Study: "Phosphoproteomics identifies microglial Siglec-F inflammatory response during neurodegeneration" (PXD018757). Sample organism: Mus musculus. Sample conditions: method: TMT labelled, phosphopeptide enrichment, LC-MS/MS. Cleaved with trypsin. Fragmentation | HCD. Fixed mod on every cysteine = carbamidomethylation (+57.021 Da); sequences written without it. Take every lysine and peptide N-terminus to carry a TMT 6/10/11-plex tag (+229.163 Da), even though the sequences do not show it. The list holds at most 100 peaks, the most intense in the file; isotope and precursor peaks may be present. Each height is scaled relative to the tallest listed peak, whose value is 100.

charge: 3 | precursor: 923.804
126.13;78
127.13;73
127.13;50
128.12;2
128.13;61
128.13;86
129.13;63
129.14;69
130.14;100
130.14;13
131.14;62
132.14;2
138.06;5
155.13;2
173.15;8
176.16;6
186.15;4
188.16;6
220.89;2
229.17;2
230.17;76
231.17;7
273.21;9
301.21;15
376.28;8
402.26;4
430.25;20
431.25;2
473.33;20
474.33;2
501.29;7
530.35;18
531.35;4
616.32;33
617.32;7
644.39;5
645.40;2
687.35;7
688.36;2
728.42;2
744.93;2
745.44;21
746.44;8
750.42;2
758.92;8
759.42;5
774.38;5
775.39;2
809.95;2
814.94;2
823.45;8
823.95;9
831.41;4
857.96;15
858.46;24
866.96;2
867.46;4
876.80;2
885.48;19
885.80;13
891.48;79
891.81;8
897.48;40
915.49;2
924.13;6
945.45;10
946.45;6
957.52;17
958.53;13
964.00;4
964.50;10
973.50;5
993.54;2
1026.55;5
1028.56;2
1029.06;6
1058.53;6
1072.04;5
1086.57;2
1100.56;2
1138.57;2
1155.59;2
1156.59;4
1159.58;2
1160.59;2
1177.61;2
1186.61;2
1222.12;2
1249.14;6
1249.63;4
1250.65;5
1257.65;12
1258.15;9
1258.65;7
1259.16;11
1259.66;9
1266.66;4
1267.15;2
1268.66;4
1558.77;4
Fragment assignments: 376.28 -> y1 +K; 473.33 -> y2 +P; 530.35 -> y3 +G; 644.39 -> y4 +N; 745.44 -> y5 +T; 957.52 -> y7 +PD; 301.21 -> b1 +A; 430.25 -> b2 +E; 501.29 -> b3 +A; 616.32 -> b4 +D; 687.35 -> b5 +A; 774.38 -> b6 +S; 831.41 -> b7 +G; 945.45 -> b8 +N; 1058.53 -> b9 +L; 1159.58 -> b10 +T; 758.92 -> b11^2+ +K; 823.45 -> b12^2+ +E; 728.42 -> y5-NH3; 1026.55 -> y8-H3PO4; 1155.59 -> y9-H3PO4; 1028.56 -> y16-H3PO4^2+; 814.94 -> b12-NH3^2+; 857.96 -> b13-H3PO4^2+; 964.00 -> b15-H3PO4^2+; 273.21 -> a1; 402.26 -> a2; 230.17 -> cleaved tag; 126.13 -> reporter ion; 127.13 -> reporter ion; 127.13 -> reporter ion; 128.12 -> reporter ion; 128.13 -> reporter ion; 128.13 -> reporter ion; 129.13 -> reporter ion; 129.14 -> reporter ion; 130.14 -> reporter ion; 130.14 -> reporter ion; 131.14 -> reporter ion; 132.14 -> reporter ion isotope; 231.17 -> cleaved tag isotope; 431.25 -> b2 isotope; 474.33 -> y2 isotope; 531.35 -> y3 isotope; 617.32 -> b4 isotope; 645.40 -> y4 isotope; 688.36 -> b5 isotope; 746.44 -> y5 isotope; 759.42 -> b11^2+ isotope; 775.39 -> b6 isotope; 823.95 -> b12^2+ isotope; 858.46 -> b13-H3PO4^2+ isotope; 946.45 -> b8 isotope; 958.53 -> y7 isotope; 1160.59 -> b10 isotope
Peptide: AEADASGNLTKES[Phospho]PDTNGPK
Match probability: 0.99
Other candidates: none
Formula: C105[13C]12H193N27[15N]3O44P
Theoretical neutral mass: 2768.3838 Da
Species: Mus musculus
Order not fixed by the main ion series: P14-D15